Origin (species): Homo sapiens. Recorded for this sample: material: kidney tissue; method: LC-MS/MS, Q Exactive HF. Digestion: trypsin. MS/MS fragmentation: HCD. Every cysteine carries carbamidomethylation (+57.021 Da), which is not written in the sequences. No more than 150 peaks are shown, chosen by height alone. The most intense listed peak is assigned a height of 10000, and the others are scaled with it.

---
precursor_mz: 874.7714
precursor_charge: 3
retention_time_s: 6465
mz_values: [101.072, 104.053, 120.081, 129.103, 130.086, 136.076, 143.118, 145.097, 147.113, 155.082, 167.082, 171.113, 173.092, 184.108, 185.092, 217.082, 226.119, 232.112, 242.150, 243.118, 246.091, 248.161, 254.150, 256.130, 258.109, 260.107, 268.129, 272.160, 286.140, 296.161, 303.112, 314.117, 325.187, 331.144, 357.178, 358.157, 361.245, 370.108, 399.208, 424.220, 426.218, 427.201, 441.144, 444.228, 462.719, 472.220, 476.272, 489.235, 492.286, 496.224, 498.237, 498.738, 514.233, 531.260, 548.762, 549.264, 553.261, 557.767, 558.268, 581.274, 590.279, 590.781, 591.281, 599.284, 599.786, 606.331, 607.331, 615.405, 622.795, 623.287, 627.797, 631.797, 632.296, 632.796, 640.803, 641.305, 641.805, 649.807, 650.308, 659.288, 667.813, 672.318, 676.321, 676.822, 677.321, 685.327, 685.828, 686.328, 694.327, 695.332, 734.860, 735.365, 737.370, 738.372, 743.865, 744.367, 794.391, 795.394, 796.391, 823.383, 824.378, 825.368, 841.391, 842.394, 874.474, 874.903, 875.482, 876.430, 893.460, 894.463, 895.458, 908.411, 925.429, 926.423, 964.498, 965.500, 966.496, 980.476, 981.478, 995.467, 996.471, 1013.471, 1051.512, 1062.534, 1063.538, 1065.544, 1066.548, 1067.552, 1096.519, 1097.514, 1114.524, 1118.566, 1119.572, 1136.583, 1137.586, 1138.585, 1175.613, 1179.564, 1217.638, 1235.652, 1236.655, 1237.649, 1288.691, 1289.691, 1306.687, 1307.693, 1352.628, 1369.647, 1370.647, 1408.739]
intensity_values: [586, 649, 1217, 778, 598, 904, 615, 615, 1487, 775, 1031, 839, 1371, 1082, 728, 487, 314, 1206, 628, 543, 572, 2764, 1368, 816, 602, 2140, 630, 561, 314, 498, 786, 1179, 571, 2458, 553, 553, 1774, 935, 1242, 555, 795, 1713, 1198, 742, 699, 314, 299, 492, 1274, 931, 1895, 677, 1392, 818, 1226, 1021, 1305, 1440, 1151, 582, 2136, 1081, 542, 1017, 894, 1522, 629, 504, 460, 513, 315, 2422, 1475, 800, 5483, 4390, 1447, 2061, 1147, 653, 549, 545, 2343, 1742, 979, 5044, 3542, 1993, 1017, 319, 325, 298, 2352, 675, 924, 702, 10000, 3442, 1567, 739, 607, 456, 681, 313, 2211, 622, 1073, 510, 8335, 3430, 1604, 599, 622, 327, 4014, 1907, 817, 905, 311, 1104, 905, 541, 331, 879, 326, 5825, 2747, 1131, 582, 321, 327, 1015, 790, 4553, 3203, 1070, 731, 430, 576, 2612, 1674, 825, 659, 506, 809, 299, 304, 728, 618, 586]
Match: QMALSYFTATTTAVATAVGMNMLTK
Estimated probability: 0.99
Modified residues: none
Chemical formula: C114H188N28O36S3
Theoretical neutral mass: 2621.2903 Da
Mass error: +0.8 ppm
Share of listed intensity explained: 57%
Organism: Homo sapiens
Neutral mass: 2621.292 Da
Order taken from the database: Q1-M2, T8-A9
Fragment assignments: y(7) 794.391, y(8) 893.460, y(10) 1065.544, y(11) 1136.583, y(9) 964.498, y(7)+i 795.394, y(8)+i 894.463, y(11)+i 1137.586, y(2) 248.161, y(10)+i 1066.548, y(12) 1235.652, b(3) 331.144, y(6) 737.370, b(2) 260.107, y(9)+i 965.500, y(3) 361.245, b(4)-NH3 427.201, y(12)+i 1236.655, y(8)+2i 895.458, y(7)+2i 796.391, y(5) 606.331, y(1) 147.113, b(5)-NH3 514.233, internal TA 173.092, internal ALS-H2O 254.150, y(4) 492.286, F immonium 120.081, a(2) 232.112, b(3)-NH3 314.117, y(10)+2i 1067.552, b(9)-H2O 995.467, y(11)+2i 1138.585, b(6) 694.327, y(11)-H2O 1118.566, b(9)-H2O+i 996.471, Y immonium 136.076, internal AV 171.113, y(12)+2i 1237.649, b(5) 531.260, y(9)+2i 966.496, y(13) 1306.687, b(4)-H2O 426.218, y(11)-H2O+i 1119.572, internal GMN 303.112, y(1)-H2O 129.103, internal TA-H2O 155.082, b(4) 444.228, b(7)-H2O 823.383, b(13)-H2O 1369.647, b(7) 841.391, y(6)+i 738.372, M immonium 104.053, y(5)+i 607.331, internal AVA 242.150, b(13)-H2O+i 1370.647, internal TA-CO 145.097, internal AV-CO 143.118, b(7)-H2O+i 824.378, y(1)-NH3 130.086, a(1) 101.072, b(10)-H2O 1096.519, y(12)-H2O 1217.638, internal MN 246.091, internal ALS 272.160, b(9) 1013.471, y(8)-NH3 876.430, b(10) 1114.524, b(10)-H2O+i 1097.514, b(6)+i 695.332, b(7)+i 842.394, y(13)+i 1307.693